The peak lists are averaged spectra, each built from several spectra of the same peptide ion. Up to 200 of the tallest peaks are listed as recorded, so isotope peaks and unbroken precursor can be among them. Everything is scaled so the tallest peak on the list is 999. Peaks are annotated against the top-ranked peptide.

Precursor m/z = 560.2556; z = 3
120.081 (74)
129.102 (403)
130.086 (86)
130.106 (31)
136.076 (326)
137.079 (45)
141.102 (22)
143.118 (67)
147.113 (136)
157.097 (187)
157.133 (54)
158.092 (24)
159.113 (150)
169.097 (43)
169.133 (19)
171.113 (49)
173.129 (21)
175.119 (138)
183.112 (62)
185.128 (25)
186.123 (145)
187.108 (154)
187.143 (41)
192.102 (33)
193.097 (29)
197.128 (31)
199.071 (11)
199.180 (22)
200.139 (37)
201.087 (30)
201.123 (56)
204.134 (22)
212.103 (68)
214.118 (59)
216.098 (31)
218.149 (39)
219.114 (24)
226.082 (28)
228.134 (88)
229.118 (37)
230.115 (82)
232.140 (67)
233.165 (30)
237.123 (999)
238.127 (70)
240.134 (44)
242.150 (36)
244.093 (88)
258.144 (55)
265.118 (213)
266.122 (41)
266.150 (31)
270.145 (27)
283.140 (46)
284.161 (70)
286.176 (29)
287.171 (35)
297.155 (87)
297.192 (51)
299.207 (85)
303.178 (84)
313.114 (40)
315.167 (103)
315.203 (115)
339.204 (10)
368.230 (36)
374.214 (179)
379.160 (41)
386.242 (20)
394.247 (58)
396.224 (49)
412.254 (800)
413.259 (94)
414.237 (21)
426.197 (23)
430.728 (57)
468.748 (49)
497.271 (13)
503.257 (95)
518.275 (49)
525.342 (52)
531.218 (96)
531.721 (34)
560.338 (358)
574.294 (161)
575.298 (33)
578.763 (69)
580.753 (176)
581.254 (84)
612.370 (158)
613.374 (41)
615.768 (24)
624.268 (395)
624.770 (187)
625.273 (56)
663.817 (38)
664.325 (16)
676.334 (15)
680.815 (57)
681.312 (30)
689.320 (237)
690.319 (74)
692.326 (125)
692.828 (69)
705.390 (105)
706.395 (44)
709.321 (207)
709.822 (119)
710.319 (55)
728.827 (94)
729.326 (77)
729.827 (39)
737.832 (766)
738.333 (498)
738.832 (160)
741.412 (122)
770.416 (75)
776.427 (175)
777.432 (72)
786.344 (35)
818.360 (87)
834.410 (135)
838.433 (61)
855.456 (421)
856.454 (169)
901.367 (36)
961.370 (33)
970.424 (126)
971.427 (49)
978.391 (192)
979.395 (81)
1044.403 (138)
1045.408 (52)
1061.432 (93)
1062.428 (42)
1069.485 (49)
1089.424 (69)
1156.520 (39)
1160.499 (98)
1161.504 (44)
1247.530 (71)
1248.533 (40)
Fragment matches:
a2	129.10
a2 13C	130.11
b2	157.10
y1-NH3	158.09
y1	175.12
a3	186.12
b3	214.12
int(GGL)	228.13
y2	232.14
int(GLS-H2O)	240.13
int(GLS)	258.14
y3	303.18
int(GGLS)	315.17
y4	374.21
a5	386.24
b5-H2O	396.22
b5	414.24
y5	503.26
y6	574.29
y6 13C	575.30
y7	689.32
y7 13C	690.32
y8	818.36
y9-NH3	961.37
y9	978.39
y9 13C	979.40
Match: VGGLSVM(cam)C(cam)EDAEAAGR
Confidence: 99%
Backbone bonds with an ion: 12 of 15

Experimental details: Organism: Escherichia coli. Fragmentation: HCD.